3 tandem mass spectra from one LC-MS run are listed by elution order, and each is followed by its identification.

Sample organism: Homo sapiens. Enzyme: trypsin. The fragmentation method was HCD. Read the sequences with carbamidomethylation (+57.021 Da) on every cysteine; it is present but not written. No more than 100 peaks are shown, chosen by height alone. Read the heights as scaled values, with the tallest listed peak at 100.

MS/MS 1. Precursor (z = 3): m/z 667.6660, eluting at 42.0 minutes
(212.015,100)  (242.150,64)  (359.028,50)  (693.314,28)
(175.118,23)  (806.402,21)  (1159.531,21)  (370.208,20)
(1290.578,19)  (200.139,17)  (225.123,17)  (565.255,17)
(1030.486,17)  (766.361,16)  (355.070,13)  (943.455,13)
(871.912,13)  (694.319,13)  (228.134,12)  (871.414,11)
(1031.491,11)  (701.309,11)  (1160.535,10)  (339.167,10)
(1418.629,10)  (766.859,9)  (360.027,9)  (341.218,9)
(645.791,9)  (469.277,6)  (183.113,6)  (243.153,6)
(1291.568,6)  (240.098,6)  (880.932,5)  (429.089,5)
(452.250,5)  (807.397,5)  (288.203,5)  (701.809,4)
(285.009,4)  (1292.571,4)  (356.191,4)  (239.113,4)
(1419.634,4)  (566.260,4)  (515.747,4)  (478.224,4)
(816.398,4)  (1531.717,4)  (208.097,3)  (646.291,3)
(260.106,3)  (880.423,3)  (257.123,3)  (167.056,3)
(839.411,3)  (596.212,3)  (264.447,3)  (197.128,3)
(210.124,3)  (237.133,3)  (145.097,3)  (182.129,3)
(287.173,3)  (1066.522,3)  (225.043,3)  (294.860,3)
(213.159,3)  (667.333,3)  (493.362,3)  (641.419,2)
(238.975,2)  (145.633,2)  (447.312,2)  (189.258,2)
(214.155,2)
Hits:
- LQQVLQMESHIQSTSDR selected as M+1, probability 90%
Modified residues: none; Source protein: Importin subunit beta-1 (KPNB1, Q14974); Measured neutral mass: 1999.976 Da (M+1 peak)
Peaks accounted for: 175.12 (y1), 200.14 (QV-CO internal), 213.16 (VL internal), 214.16 (a2), 225.12 (b2-NH3), 228.13 (QV internal), 242.15 (b2), 243.15 (b2 isotope), 257.12 (QQ internal), 260.11 (QM internal), 341.22 (QVL internal), 356.19 (QQV internal), 370.21 (b3), 452.25 (b4-NH3), 469.28 (b4), 478.22 (y4), 515.75 (y9²⁺), 565.26 (y5), 566.26 (y5 isotope), 645.79 (y11²⁺), 646.29 (y11²⁺ isotope), 667.33 (precursor³⁺), 693.31 (y6), 694.32 (y6 isotope), 701.31 (y12-NH3²⁺), 701.81 (y12-NH3²⁺ isotope), 766.36 (y13²⁺), 766.86 (y13²⁺ isotope), 806.40 (y7), 871.41 (y15-NH3²⁺), 871.91 (y15-NH3²⁺ isotope), 943.46 (y8), 1030.49 (y9), 1031.49 (y9 isotope), 1159.53 (y10), 1160.54 (y10 isotope), 1290.58 (y11), 1418.63 (y12), 1419.63 (y12 isotope), 1531.72 (y13)

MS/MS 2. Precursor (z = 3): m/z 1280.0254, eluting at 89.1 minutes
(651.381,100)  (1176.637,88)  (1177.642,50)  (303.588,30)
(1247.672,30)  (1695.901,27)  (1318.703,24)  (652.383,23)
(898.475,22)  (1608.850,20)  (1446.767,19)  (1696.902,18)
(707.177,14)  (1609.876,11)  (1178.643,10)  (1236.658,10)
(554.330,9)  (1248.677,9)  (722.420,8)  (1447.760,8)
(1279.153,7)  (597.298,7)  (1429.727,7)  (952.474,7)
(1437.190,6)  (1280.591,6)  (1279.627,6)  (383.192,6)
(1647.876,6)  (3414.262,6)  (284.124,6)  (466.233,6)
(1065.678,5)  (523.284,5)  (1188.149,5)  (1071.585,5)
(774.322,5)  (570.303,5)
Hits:
- YRLPPGVDPAAVTSALSPEGVLSIQAAPASAQAPPPAAAK selected as M+1, probability 90%
Modified residues: none; Source protein: Heat shock protein beta-6 (HSPB6, O14558); Measured neutral mass: 3837.054 Da (M+1 peak)
Peaks accounted for: 284.12 (DPA internal), 383.19 (VDPA internal), 554.33 (y6), 651.38 (y7), 652.38 (y7 isotope), 722.42 (y8), 898.48 (b8), 1071.59 (y23²⁺), 1176.64 (y13), 1177.64 (y13 isotope), 1178.64 (y13 2nd isotope), 1236.66 (b12), 1247.67 (y14), 1248.68 (y14 isotope), 1318.70 (y15), 1429.73 (y16-NH3), 1446.77 (y16), 1447.76 (y16 isotope), 1695.90 (b17), 1696.90 (b17 isotope)

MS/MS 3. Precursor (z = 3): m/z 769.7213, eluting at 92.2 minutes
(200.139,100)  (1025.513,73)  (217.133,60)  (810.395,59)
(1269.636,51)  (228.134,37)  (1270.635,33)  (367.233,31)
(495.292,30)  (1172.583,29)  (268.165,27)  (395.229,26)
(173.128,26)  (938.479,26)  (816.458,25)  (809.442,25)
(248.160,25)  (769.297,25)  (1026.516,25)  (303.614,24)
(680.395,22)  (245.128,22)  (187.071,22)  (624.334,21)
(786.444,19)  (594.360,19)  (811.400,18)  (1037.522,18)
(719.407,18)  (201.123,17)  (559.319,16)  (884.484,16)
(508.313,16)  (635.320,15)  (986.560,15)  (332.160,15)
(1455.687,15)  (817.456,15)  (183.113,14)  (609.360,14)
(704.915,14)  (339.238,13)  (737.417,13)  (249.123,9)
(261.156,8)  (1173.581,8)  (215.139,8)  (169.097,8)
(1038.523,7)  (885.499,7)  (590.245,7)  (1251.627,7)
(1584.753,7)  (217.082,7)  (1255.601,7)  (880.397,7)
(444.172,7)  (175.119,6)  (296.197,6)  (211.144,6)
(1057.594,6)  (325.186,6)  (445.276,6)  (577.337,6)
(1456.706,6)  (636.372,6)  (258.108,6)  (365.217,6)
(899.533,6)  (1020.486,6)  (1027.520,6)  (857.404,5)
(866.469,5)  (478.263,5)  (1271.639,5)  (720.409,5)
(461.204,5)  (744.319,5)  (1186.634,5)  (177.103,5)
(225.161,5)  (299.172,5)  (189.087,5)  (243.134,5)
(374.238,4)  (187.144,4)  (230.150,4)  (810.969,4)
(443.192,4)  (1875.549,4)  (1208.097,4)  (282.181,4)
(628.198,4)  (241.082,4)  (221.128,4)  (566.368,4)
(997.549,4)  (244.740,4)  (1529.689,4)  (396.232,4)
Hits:
- NLPGLVQEGEPFSEEATLFTK selected as M+1, probability 90%
Modified residues: none; Source protein: Staphylococcal nuclease domain-containing protein 1 (SND1, Q7KZF4); Measured neutral mass: 2306.142 Da (M+1 peak)
Peaks accounted for: 187.07 (EG internal), 187.14 (TL-CO internal), 189.09 (SE-CO internal), 200.14 (a2), 211.14 (LP internal), 215.14 (TL internal), 217.08 (SE internal), 217.13 (PF-CO internal), 221.13 (FT-CO internal), 228.13 (b2), 230.15 (y2-H2O), 245.13 (PF internal), 248.16 (y2), 249.12 (FT internal), 258.11 (QE internal), 268.17 (LPG internal), 325.19 (b3), 332.16 (PFS internal), 367.23 (PGLV internal), 395.23 (y3), 396.23 (y3 isotope), 444.17 (QEGE internal), 461.20 (EPFS internal), 478.26 (b5-NH3), 495.29 (b5), 508.31 (y4), 566.37 (a6), 577.34 (b6-NH3), 590.25 (PFSEE internal), 594.36 (b6), 609.36 (y5), 624.33 (PGLVQE internal), 635.32 (y11²⁺), 680.40 (y6), 809.44 (y7), 938.48 (y8), 1025.51 (y9), 1026.52 (y9 isotope), 1027.52 (y9 2nd isotope), 1037.52 (b10), 1038.52 (b10 isotope), 1172.58 (y10), 1173.58 (y10 isotope), 1251.63 (y11-H2O), 1269.64 (y11), 1270.64 (y11 isotope), 1271.64 (y11 2nd isotope), 1455.69 (y13), 1584.75 (y14)